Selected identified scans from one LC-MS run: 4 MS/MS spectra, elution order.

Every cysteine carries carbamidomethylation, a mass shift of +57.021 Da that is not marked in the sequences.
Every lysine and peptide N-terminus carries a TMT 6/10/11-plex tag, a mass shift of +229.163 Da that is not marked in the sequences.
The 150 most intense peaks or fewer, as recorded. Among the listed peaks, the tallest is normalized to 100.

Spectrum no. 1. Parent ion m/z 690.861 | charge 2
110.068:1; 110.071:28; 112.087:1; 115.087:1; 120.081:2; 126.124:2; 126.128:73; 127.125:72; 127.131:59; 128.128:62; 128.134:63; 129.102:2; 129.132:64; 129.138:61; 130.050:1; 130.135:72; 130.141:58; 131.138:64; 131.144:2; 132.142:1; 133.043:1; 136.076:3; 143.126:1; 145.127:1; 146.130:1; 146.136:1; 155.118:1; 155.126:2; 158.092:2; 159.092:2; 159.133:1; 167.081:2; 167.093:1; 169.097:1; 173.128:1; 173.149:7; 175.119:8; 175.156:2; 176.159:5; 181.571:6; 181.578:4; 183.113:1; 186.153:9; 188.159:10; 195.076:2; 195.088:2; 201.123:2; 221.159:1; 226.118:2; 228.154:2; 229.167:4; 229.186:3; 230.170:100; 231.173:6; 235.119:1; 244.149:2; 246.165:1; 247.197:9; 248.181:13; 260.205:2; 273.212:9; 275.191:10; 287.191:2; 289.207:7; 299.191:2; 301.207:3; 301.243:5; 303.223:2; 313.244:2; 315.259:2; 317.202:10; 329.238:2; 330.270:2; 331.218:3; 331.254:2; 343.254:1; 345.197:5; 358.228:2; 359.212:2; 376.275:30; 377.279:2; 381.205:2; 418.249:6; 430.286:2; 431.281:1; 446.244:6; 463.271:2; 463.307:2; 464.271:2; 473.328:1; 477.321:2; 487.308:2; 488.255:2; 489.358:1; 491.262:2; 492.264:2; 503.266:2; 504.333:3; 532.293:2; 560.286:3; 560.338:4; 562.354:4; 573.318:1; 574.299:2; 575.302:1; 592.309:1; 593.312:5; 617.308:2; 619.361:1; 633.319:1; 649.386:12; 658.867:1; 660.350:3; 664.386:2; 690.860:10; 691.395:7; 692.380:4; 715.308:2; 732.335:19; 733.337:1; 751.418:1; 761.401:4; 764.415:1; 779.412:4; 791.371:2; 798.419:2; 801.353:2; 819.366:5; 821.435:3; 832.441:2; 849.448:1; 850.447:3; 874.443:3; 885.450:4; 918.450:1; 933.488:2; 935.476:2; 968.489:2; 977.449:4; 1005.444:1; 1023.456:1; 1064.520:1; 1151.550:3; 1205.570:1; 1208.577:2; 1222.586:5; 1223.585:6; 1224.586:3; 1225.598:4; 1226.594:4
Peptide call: SENGDSWK [confident, 99%]
Modifications: only the fixed ones; Bond coverage: 7 of 7; Residues the ladder does not order: none
Peak assignments:
- 126.124: tag reporter
- 126.128: tag reporter
- 127.125: tag reporter
- 127.131: tag reporter
- 128.128: tag reporter
- 128.134: tag reporter
- 129.132: tag reporter
- 129.138: tag reporter
- 130.135: tag reporter
- 130.141: tag reporter
- 131.138: tag reporter
- 131.144: tag reporter
- 132.142: tag reporter M+1
- 159.092: imm W
- 230.170: whole tag
- 231.173: whole tag M+1
- 289.207: a1
- 317.202: b1
- 376.275: y1
- 377.279: y1 M+1
- 418.249: a2
- 446.244: b2
- 532.293: a3
- 560.286: b3
- 562.354: y2
- 617.308: b4
- 649.386: y3
- 690.860: precursor 2+
- 715.308: b5-NH3
- 732.335: b5
- 733.337: b5 M+1
- 764.415: y4
- 791.371: a6
- 801.353: b6-H2O
- 819.366: b6
- 821.435: y5
- 918.450: y6-NH3
- 935.476: y6
- 977.449: a7
- 1005.444: b7
- 1064.520: y7
Another precursor seems to contribute: DFTVSAM(+15.99)HGDM(+15.99)DQK, 3+, precursor 691.33. Ions: b2 492.264, y2 504.333, b3 593.312, y3 619.361, b4 692.380, b5 779.412, b6 850.447

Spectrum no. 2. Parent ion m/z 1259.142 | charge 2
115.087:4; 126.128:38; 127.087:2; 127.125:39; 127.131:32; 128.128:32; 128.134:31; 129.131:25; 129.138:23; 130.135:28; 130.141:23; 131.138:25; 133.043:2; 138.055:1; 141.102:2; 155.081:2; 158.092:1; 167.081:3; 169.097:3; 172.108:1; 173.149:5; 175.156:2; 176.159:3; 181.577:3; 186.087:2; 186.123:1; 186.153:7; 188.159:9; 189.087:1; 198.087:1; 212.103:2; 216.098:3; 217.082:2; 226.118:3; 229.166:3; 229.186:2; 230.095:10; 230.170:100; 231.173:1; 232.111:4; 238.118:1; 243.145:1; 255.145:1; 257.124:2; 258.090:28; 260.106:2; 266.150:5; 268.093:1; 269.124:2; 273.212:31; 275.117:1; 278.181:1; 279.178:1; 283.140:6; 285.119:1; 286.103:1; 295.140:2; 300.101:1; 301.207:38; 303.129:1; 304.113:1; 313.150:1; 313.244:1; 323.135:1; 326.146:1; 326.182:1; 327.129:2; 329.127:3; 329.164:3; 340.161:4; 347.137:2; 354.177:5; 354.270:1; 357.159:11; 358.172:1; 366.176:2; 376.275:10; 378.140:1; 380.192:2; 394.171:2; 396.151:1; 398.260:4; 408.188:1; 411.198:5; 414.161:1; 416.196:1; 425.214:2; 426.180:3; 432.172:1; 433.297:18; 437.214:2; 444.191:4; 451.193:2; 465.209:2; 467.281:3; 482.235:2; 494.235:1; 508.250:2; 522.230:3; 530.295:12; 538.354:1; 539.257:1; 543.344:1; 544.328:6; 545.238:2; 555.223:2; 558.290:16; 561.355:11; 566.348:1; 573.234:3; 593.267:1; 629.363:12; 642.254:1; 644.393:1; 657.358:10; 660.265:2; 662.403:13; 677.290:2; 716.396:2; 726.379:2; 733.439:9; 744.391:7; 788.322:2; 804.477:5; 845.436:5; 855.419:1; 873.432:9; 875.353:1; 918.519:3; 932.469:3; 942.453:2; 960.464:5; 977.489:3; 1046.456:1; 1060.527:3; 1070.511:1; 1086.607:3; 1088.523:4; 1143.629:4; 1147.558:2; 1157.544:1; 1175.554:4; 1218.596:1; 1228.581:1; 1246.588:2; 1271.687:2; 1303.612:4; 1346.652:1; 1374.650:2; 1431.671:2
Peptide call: APCVSESQSAGAGPANAATQGK [confident, 99%]
Modifications: only the fixed ones; Bond coverage: 20 of 21; Residues the ladder does not order: P14-A15
Peak assignments:
- 126.128: tag reporter
- 127.087: internal GP-CO
- 127.125: tag reporter
- 127.131: tag reporter
- 128.128: tag reporter
- 128.134: tag reporter
- 129.131: tag reporter
- 129.138: tag reporter
- 130.135: tag reporter
- 130.141: tag reporter
- 131.138: tag reporter
- 133.043: imm C(cam)
- 141.102: internal PA-CO
- 155.081: internal GP
- 158.092: internal AN-CO
- 169.097: internal PA
- 186.087: internal AN
- 189.087: internal SE-CO
- 198.087: internal SQ-H2O
- 216.098: internal SQ
- 217.082: internal SE
- 226.118: internal AGP
- 230.095: internal PC-CO
- 230.170: whole tag
- 231.173: whole tag M+1
- 232.111: internal CV-CO
- 257.124: internal ANA
- 258.090: internal PC
- 260.106: internal CV
- 273.212: a1
- 283.140: internal PAN
- 285.119: internal SQS-H2O
- 286.103: internal SES-H2O
- 301.207: b1
- 303.129: internal SQS
- 304.113: internal SES
- 329.127: internal CVS-H2O
- 340.161: internal GPAN
- 347.137: internal CVS
- 354.177: internal PANA
- 357.159: internal PCV
- 358.172: internal NAAT
- 376.275: y1
- 398.260: b2
- 425.214: internal PANAA
- 432.172: internal SESQ
- 433.297: y2
- 444.191: internal PCVS
- 530.295: a3
- 543.344: y3-H2O
- 544.328: y3-NH3
- 558.290: b3
- 561.355: y3
- 573.234: internal PCVSE
- 629.363: a4
- 644.393: y4-H2O
- 657.358: b4
- 660.265: internal PCVSES
- 662.403: y4
- 716.396: a5
- 726.379: b5-H2O
- 733.439: y5
- 744.391: b5
- 804.477: y6
- 845.436: a6
- 855.419: b6-H2O
- 873.432: b6
- 918.519: y7
- 932.469: a7
- 942.453: b7-H2O
- 960.464: b7
- 1060.527: a8
- 1070.511: b8-H2O
- 1086.607: y9
- 1088.523: b8
- 1143.629: y10
- 1147.558: a9
- 1157.544: b9-H2O
- 1175.554: b9
- 1218.596: a10
- 1228.581: b10-H2O
- 1246.588: b10
- 1271.687: y12
- 1303.612: b11
- 1346.652: a12
- 1374.650: b12
- 1431.671: b13

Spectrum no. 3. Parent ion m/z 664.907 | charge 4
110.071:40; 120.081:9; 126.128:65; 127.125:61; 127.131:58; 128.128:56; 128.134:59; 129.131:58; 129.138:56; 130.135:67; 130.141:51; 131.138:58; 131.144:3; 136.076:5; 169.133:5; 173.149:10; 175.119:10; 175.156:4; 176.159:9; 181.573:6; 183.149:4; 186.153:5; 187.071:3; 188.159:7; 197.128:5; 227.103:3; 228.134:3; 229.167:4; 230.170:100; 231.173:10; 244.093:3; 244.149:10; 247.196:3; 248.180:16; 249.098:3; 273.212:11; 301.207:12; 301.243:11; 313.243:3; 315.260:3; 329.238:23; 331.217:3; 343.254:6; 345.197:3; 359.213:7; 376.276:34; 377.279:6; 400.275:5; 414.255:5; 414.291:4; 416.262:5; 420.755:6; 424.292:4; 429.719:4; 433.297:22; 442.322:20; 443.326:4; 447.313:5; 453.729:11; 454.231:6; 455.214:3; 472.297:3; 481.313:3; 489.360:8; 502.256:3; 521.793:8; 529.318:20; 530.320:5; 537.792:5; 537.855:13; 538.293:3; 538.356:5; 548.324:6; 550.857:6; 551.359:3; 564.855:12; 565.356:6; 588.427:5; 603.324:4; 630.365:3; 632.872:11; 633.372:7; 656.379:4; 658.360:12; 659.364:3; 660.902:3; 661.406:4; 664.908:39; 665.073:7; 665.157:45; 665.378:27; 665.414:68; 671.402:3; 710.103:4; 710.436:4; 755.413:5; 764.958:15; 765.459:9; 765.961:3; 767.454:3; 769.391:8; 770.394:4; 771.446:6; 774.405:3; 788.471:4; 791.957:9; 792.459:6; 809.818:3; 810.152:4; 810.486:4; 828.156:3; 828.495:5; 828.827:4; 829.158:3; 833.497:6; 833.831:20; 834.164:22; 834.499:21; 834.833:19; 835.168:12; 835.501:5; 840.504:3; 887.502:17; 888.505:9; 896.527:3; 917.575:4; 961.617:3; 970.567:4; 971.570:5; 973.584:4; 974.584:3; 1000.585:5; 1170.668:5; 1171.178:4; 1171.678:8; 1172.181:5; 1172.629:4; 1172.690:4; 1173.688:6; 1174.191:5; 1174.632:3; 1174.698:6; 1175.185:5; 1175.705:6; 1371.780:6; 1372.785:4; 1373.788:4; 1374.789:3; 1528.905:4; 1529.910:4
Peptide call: ALDEIKPLEDLNNKK [confident, 99%]
Modifications: only the fixed ones; Bond coverage: 10 of 14; Residues the ladder does not order: P7-D10, N13-K14
Peak assignments:
- 126.128: tag reporter
- 127.125: tag reporter
- 127.131: tag reporter
- 128.128: tag reporter
- 128.134: tag reporter
- 129.131: tag reporter
- 129.138: tag reporter
- 130.135: tag reporter
- 130.141: tag reporter
- 131.138: tag reporter
- 131.144: tag reporter
- 230.170: whole tag
- 231.173: whole tag M+1
- 273.212: a1
- 301.207: b1
- 376.276: y1
- 377.279: y1 M+1
- 414.291: b2
- 424.292: y3 2+
- 455.214: internal PLED
- 481.313: y4 2+
- 529.318: b3
- 530.320: b3 M+1
- 537.855: y5 2+
- 538.356: y5 2+ M+1
- 564.855: b6 2+
- 565.356: b6 2+ M+1
- 630.365: a4
- 658.360: b4
- 659.364: b4 M+1
- 661.406: b8-NH3 2+
- 664.908: precursor 4+
- 665.157: precursor 4+ M+1
- 665.414: precursor 4+ M+2
- 710.103: y12 3+
- 710.436: y12 3+ M+1
- 764.958: y9 2+
- 765.459: y9 2+ M+1
- 765.961: y9 2+ M+2
- 771.446: b5
- 791.957: b10 2+
- 792.459: b10 2+ M+1
- 961.617: y4
- 1528.905: y9
- 1529.910: y9 M+1

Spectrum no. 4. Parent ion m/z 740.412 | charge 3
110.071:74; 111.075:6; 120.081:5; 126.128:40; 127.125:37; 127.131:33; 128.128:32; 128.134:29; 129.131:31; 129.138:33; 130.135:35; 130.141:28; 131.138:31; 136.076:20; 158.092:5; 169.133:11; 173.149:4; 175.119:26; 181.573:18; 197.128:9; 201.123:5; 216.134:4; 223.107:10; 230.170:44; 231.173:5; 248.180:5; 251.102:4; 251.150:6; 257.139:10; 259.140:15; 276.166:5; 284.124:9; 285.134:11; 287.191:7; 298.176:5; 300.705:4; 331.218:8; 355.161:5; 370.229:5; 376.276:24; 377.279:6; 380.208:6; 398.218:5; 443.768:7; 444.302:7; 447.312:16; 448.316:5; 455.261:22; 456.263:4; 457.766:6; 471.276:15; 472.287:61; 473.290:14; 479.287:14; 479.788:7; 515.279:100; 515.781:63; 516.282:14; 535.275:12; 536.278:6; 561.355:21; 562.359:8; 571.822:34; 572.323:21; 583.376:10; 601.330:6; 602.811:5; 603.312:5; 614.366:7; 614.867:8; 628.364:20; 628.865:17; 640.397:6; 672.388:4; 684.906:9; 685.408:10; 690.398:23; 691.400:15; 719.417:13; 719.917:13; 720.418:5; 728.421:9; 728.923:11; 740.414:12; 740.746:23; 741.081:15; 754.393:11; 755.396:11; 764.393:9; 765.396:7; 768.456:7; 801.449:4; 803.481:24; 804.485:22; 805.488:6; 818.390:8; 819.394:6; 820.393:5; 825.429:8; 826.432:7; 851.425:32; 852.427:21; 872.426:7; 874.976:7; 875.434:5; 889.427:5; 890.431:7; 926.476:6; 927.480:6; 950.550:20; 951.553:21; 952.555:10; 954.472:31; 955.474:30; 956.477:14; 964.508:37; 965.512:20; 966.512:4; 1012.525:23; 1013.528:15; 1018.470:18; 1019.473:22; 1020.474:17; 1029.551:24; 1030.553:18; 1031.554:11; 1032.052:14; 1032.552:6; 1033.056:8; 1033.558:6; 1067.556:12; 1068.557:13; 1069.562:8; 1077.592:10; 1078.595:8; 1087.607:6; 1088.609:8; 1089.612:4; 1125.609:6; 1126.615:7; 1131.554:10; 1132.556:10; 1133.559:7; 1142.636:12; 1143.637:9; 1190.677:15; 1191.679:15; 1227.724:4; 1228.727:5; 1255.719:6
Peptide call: TLRGQEDLILSYEPVTR [confident, 99%]
Modifications: only the fixed ones; Bond coverage: 13 of 16; Residues the ladder does not order: G4-E6, P14-V15
Peak assignments:
- 126.128: tag reporter
- 127.125: tag reporter
- 127.131: tag reporter
- 128.128: tag reporter
- 128.134: tag reporter
- 129.131: tag reporter
- 129.138: tag reporter
- 130.135: tag reporter
- 130.141: tag reporter
- 131.138: tag reporter
- 136.076: imm Y
- 158.092: y1-NH3
- 169.133: internal PV-CO
- 175.119: y1
- 197.128: internal PV
- 201.123: internal LS
- 223.107: internal SY-CO
- 230.170: whole tag
- 231.173: whole tag M+1
- 251.102: internal SY
- 259.140: y2-NH3
- 276.166: y2
- 298.176: internal PVT
- 300.705: b3 2+
- 331.218: b1
- 444.302: b2
- 455.261: y4-NH3
- 456.263: y4-NH3 M+1
- 457.766: b6 2+
- 472.287: y4
- 473.290: y4 M+1
- 515.279: b7 2+
- 515.781: b7 2+ M+1
- 516.282: b7 2+ M+2
- 571.822: b8 2+
- 572.323: b8 2+ M+1
- 583.376: b3-NH3
- 601.330: y5
- 628.364: b9 2+
- 628.865: b9 2+ M+1
- 640.397: b4-NH3
- 684.906: b10 2+
- 685.408: b10 2+ M+1
- 719.417: b11-H2O 2+
- 719.917: b11-H2O 2+ M+1
- 720.418: b11-H2O 2+ M+2
- 728.421: b11 2+
- 728.923: b11 2+ M+1
- 740.414: precursor 3+
- 740.746: precursor 3+ M+1
- 741.081: precursor 3+ M+2
- 764.393: y6
- 765.396: y6 M+1
- 768.456: b5-NH3
- 851.425: y7
- 852.427: y7 M+1
- 964.508: y8
- 965.512: y8 M+1
- 966.512: y8 M+2
- 1012.525: b7-NH3
- 1013.528: b7-NH3 M+1
- 1029.551: b7
- 1030.553: b7 M+1
- 1031.554: b7 M+2
- 1032.552: b7 M+3
- 1077.592: y9
- 1078.595: y9 M+1
- 1125.609: b8-NH3
- 1126.615: b8-NH3 M+1
- 1142.636: b8
- 1143.637: b8 M+1
- 1190.677: y10
- 1191.679: y10 M+1
- 1227.724: a9
- 1228.727: a9 M+1
- 1255.719: b9
Another precursor seems to contribute: GM(+15.99)TPGEAEIHFLENAK, 3+, precursor 740.06. Ions: y1 376.276, y2 447.312, b3 535.275, y3 561.355, y4 690.398, y5 803.481, b6 818.390, b7 889.427, y6 950.550, b8 1018.470, y7 1087.607, b9 1131.554

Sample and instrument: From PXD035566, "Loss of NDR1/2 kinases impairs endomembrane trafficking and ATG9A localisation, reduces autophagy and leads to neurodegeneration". This one is from Mus musculus. The sample: strain: C57BL/6J background; material: hippocampus; time: postnatal day 20; extract: total proteome (phospho-enrichment flow-through), high-pH reversed-phase fraction; tmt mix: 5 control and 5 Ndr1/2 double knockout hippocampi; fraction: high-pH fraction 4. Peptides were produced with trypsin as the protease. Fragmentation by HCD; spectra measured on Orbitrap Eclipse.